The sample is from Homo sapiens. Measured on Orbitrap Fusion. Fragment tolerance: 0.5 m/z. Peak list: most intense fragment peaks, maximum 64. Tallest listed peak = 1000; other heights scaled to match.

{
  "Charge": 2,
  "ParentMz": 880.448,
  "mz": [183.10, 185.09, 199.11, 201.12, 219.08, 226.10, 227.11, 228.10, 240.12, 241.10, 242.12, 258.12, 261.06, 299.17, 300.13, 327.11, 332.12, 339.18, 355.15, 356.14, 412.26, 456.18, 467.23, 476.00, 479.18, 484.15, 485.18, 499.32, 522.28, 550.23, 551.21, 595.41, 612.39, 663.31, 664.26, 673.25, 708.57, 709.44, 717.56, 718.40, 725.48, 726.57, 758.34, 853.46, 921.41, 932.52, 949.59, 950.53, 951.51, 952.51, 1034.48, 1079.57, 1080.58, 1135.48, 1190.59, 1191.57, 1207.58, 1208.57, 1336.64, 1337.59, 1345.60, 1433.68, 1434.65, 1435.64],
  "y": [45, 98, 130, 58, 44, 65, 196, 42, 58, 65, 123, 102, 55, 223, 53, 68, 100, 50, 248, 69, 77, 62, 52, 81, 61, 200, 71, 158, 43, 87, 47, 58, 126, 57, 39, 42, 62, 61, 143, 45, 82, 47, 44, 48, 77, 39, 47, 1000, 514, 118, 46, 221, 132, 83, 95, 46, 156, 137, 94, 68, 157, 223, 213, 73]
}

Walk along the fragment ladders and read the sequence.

Precursor (2+) at m/z 880.448: neutral mass 1758.881 Da.

y ladder from the C-terminus, baseline water + proton = 19.018:
y ion 185.09: +166.07 = an unassigned stretch
y ion 242.12: +57.03 = G
y ion 355.15: +113.03 = L/I
y ion 412.26: +57.11 = G
y ion 499.32: +87.06 = S
y ion 612.39: +113.07 = L/I
y ion 725.48: +113.09 = L/I
y ion 853.46: +127.98 = K/Q
y ion 950.53: +97.07 = P
y ion 1079.57: +129.04 = E
y ion 1207.58: +128.01 = K/Q
y ion 1336.64: +129.06 = E
y ion 1433.68: +97.04 = P
Delta mass, final y ion to intact peptide (MH+): 326.21 = possibly Y + Y

These steps get as far as <326.21>PE(K/Q)EP(K/Q)LLSGLG<166.07>, leaving the gaps open. Any L could be I.

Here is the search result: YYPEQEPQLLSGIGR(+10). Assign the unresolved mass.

326.21 = YY (calculated 326.127)
166.07 = R(+10) (calculated 166.109)
Whole peptide: calculated 1758.882 Da, measured 1758.881.

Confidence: very strong, 99%
Fragment assignments: 185.09 (y1) | 242.12 (y2) | 299.17 (a2) | 327.11 (b2) | 355.15 (y3) | 356.14 (y3 M+1) | 412.26 (y4) | 476.00 (y9++) | 499.32 (y5) | 612.39 (y6) | 663.31 (b5-H2O) | 717.56 (y13++) | 725.48 (y7) | 726.57 (y7 M+1) | 853.46 (y8) | 932.52 (y9-H2O) | 950.53 (y9) | 951.51 (y9 M+1) | 1079.57 (y10) | 1080.58 (y10 M+1) | 1190.59 (y11-NH3) | 1191.57 (y11-NH3 M+1) | 1207.58 (y11) | 1208.57 (y11 M+1) | 1336.64 (y12) | 1337.59 (y12 M+1) | 1433.68 (y13) | 1434.65 (y13 M+1)